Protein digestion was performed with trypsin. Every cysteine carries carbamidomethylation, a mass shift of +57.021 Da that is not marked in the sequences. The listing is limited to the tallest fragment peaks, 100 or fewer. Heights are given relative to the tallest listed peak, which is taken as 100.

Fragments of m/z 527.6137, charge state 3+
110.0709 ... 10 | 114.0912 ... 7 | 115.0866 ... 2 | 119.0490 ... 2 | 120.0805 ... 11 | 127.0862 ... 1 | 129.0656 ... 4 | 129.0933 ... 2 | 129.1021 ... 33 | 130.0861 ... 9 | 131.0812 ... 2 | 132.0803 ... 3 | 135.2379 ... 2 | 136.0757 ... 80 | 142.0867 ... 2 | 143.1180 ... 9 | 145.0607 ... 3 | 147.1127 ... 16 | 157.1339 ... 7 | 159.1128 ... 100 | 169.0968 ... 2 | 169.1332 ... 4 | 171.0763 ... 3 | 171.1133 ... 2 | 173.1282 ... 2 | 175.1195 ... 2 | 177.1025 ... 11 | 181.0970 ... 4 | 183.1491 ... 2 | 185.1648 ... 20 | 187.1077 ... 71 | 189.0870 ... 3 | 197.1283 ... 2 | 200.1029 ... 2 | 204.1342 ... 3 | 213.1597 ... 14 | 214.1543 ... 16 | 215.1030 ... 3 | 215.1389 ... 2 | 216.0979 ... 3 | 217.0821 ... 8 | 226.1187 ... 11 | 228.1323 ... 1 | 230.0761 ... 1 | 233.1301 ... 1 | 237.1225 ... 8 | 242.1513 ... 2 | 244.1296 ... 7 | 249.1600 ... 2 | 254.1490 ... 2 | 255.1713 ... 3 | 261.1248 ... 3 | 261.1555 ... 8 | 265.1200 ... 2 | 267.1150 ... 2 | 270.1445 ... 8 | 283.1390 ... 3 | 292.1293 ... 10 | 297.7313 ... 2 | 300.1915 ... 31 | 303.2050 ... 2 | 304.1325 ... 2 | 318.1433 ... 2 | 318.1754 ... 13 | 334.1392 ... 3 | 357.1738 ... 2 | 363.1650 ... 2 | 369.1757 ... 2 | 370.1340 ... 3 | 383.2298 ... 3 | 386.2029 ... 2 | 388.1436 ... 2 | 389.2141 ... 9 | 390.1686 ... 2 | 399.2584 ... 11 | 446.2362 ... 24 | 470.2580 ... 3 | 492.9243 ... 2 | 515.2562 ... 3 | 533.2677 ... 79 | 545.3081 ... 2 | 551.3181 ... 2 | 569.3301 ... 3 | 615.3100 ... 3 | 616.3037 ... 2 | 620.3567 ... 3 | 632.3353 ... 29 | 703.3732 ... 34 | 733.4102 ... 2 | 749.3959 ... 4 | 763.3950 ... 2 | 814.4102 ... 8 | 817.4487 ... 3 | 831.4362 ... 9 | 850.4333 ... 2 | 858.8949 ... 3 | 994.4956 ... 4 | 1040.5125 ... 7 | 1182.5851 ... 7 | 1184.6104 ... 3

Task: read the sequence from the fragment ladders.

The precursor has m/z 527.6137 and charge 3+, which gives a neutral mass of 1579.819 Da.

The y ladder begins at 19.018 (water plus a proton) and is read from the C-terminus:
y1 147.1127: +128.0949 = K
y2 261.1555: +114.0428 = N
y3 318.1754: +57.0199 = G
y4 389.2141: +71.0387 = A
y5 446.2362: +57.0221 = G
y6 533.2677: +87.0315 = S
y7 632.3353: +99.0676 = V
y8 703.3732: +71.0379 = A
y9 831.4362: +128.0630 = Q
y10 994.4956: +163.0594 = Y
y12 1182.5851: +188.0895 = possibly S + T
Interval from the last y ion to the full peptide (MH+): 398.24 = an open gap

The b series is read from the N-terminus and starts from a proton (1.007):
b2 187.1077: +186.1004 = possibly S + V
b3 300.1915: +113.0838 = L/I
b4 399.2584: +99.0669 = V

Partial sequence: [186.1004 Da]LV[188.0895 Da]YQAVSGAGNK. L stands for leucine or isoleucine, which have the same mass.

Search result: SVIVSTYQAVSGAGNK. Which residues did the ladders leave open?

186.1004 = SV (calculated 186.100)
188.0895 = ST (calculated 188.080)
The peptide's calculated mass is 1579.821 Da.

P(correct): 99%
Explained peaks: 129.0656: int. GA, 129.1021: y1-H2O, 130.0861: y1-NH3, 131.0812: y2²⁺, 136.0757: immonium Y, 143.1180: int. AV-CO, 145.0607: int. SG, 147.1127: y1, 159.1128: a2, 169.0968: b2-H2O, 171.0763: int. ST-H2O, 171.1133: int. AV, 185.1648: int. VI-CO, 187.1077: b2, 189.0870: int. ST, 200.1029: int. QA, 213.1597: int. VI, 216.0979: int. SGA, 237.1225: int. TY-CO, 244.1296: y2-NH3, 261.1555: y2, 265.1200: int. TY, 292.1293: int. YQ, 300.1915: b3, 318.1754: y3, 363.1650: int. YQA, 386.2029: int. QAVS, 389.2141: y4, 399.2584: b4, 446.2362: y5, 515.2562: y6-H2O, 533.2677: y6, 569.3301: b6-H2O, 615.3100: y7-NH3, 632.3353: y7, 703.3732: y8, 814.4102: y9-NH3, 831.4362: y9, 994.4956: y10, 1182.5851: y12